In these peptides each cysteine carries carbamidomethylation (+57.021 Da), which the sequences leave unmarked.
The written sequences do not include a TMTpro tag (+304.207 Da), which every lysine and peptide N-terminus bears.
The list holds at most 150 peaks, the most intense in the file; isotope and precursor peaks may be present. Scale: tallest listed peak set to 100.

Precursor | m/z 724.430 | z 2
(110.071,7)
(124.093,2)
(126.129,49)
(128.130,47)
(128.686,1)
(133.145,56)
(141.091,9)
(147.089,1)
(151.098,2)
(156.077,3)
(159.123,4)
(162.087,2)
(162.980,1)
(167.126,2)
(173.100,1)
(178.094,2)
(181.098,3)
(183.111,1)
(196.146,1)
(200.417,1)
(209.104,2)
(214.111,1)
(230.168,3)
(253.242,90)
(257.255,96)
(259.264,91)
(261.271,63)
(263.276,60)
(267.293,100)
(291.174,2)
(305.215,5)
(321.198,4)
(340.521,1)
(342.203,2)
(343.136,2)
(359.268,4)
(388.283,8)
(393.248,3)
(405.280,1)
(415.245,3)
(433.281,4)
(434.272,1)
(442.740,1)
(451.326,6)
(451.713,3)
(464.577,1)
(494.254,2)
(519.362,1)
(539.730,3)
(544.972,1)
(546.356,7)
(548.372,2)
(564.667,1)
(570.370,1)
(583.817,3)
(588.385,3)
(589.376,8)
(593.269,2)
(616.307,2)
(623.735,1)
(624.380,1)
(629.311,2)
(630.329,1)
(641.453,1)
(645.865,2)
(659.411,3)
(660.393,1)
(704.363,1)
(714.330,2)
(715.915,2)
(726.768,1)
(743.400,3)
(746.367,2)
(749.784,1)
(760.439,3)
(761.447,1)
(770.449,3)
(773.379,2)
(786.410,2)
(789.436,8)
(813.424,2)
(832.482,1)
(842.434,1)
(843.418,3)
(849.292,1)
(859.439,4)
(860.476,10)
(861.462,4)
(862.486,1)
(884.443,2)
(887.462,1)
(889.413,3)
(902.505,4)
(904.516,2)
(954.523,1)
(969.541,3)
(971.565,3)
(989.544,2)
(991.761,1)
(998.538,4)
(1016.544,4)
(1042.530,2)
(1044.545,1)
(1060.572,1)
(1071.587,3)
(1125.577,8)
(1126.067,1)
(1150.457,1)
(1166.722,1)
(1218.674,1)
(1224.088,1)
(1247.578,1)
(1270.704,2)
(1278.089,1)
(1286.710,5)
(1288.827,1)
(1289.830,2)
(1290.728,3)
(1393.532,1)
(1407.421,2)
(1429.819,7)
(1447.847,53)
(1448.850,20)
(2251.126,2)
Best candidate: QLNEAHK
Confidence: high
Explained intensity: 30% | Bonds covered: 6 of 6 | Species: Cricetulus griseus | Observed mass: 1446.845 Da
What each peak is: 451.326 [y1], 588.385 [y2], 659.411 [y3], 902.505 [y5], 433.281 [b1], 546.356 [b2], 660.393 [b3], 789.436 [b4], 860.476 [b5], 570.370 [y2-H2O], 770.449 [y4-H2O], 442.740 [y5-H2O++], 998.538 [y6-NH3], 405.280 [a1], 761.447 [a4], 832.482 [a5], 715.915 [precursor-NH3++], 1447.847 [precursor], 110.071 [Imm-H], 305.215 [tag ion], 126.129 [reporter ion], 128.130 [reporter ion], 133.145 [reporter ion], 1448.850 [precursor M+1]

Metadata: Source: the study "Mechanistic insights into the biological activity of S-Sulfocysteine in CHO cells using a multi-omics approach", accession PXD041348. Organism(s): Cricetulus griseus. The digesting enzyme was trypsin. MS used: timsTOF Pro.